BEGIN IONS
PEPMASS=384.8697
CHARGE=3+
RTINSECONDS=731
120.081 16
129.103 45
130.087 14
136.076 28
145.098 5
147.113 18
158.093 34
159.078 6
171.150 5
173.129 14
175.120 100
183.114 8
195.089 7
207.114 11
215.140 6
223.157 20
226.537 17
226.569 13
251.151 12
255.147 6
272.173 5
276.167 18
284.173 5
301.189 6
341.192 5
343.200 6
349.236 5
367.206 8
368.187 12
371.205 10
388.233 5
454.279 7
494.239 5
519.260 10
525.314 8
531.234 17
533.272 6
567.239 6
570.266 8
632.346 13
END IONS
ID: unassigned
Precursor neutral mass: 1151.587 Da

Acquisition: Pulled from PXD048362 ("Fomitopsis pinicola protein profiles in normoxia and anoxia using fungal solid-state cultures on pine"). Species: Fomitopsis pinicola. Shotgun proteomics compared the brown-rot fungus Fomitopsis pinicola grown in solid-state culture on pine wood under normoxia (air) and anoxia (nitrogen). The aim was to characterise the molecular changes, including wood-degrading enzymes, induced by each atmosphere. Digestion: trypsin. Measured on Orbitrap Exploris 480.